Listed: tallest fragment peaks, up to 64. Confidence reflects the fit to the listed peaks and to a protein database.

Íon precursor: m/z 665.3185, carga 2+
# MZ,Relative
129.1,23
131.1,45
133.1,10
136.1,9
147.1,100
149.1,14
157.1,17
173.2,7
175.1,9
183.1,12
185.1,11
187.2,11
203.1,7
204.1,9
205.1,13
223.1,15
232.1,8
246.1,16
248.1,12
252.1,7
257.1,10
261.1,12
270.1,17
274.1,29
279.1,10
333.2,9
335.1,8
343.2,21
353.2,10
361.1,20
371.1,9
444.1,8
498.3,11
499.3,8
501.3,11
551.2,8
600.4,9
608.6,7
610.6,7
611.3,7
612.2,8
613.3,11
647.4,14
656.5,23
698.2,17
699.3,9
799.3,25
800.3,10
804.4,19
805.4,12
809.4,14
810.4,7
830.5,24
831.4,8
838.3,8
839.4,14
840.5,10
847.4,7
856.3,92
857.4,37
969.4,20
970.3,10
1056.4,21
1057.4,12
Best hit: IC[Carbamidomethyl]SLGTSLYC[Carbamidomethyl]R (very high)
Mods: carbamidomethylation on C2 and carbamidomethylation on C10
Molecular formula: C55H92N16O18S2
Precursor error: +0.6 ppm
Matched intensity: 46%
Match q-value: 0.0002
Observed mass: 1328.622 Da
Residues the ladder does not order: none
Ions assigned: 856.3 -> y7, 857.4 -> y7 isotope, 274.1 -> b2, 799.3 -> y6, 656.5 -> parent-H2O++, 343.2 -> b3-H2O, 1056.4 -> y9, 969.4 -> y8, 361.1 -> b3, 804.4 -> a8, 698.2 -> y5, 157.1 -> y1-H2O, 246.1 -> a2, 1057.4 -> y9 isotope, 498.3 -> y3, 800.3 -> y6 isotope, 970.3 -> y8 isotope, 333.2 -> a3, 175.1 -> y1, 136.1 -> Y immonium, 699.3 -> y5 isotope, 335.1 -> y2, 838.3 -> y7-H2O, 611.3 -> y4, 608.6 -> y10++

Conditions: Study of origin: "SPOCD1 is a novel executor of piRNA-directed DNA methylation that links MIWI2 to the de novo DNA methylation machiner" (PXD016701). The sample was taken from Mus musculus. Sample details: material: foetal testis; time: embryonic day 16.5; genotype: wild type; treatment: benzonase; extract: anti-HA immunoprecipitation. Digestion enzyme: trypsin. Data were collected with HCD fragmentation on Orbitrap Fusion Lumos. MS2 resolution: low (0.5 m/z tolerance).